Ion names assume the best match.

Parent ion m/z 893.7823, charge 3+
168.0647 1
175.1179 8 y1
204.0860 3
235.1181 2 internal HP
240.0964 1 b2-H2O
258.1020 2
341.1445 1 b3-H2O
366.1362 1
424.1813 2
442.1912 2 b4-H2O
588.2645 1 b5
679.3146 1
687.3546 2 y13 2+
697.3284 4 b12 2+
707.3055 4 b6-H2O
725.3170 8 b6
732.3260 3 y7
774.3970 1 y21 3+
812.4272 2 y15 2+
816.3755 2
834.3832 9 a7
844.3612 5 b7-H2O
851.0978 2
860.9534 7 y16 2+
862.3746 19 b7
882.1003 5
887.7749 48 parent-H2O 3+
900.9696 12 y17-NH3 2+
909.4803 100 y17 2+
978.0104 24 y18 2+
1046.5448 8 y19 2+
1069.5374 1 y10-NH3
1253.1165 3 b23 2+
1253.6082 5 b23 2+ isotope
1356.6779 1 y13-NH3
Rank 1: EQTTQHHPPHISSLVVRPSGSNDR
Match confidence: very likely
Matched intensity: 94%
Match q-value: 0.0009
Precursor neutral mass: 2678.325 Da
Stretches of unproven order: E1-T3, T4-Q5, H10-I11, S13-R17, P18-D23

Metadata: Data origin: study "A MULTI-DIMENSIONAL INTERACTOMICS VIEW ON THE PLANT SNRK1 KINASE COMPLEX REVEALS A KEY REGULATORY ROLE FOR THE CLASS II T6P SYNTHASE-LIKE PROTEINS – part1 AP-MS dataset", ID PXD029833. The sample material stems from Arabidopsis thaliana. The peptides come from proteins digested with trypsin.